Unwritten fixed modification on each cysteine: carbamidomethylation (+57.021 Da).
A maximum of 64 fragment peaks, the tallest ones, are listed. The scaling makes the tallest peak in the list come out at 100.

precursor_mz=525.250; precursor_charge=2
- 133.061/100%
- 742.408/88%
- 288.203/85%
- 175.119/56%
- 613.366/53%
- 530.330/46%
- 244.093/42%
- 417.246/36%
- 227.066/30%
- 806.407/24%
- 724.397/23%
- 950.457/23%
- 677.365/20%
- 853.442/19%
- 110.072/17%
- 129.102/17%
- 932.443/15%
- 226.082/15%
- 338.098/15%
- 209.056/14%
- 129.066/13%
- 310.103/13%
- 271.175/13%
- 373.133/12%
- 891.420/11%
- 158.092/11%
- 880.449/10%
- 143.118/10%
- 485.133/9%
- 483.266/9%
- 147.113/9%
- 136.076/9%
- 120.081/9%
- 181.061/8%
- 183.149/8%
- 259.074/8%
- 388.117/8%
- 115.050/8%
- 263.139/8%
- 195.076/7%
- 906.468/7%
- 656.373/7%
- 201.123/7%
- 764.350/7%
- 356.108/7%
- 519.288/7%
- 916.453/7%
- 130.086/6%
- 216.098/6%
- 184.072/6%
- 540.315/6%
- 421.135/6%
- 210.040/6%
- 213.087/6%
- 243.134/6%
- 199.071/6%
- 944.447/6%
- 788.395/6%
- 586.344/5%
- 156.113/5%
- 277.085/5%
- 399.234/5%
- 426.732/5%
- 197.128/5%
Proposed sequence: DQEM[+15.9949]LELR
Reliability: confident, 99%
Monoisotopic mass: 1048.4859 Da; Matched intensity: 52%; Residues the ladder does not order: D1-Q2
Ion assignments: 158.092 y1-NH3, 175.119 y1, 216.098 a2, 226.082 b2-H2O, 227.066 b2-NH3, 244.093 b2, 271.175 y2-NH3, 288.203 y2, 356.108 b3-NH3, 373.133 b3, 399.234 y3-H2O, 417.246 y3, 530.330 y4, 613.366 y5-CH4SO, 677.365 y5, 742.408 y6-CH4SO, 788.395 y6-H2O, 806.407 y6, 916.453 y7-H2O

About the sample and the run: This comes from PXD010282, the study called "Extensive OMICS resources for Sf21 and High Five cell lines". Organisms in this study: Spodoptera frugiperda and Trichoplusia ni. Experimental condition: strain: Sf21; material: cells; extract: tryptic peptides, high pH reversed-phase prefractionated; method: MaxQuant Andromeda peak list, HCD FTMS. Enzymatic digestion was performed using trypsin. Where isotope peaks gave a fragment's charge, it was converted to its singly charged m/z.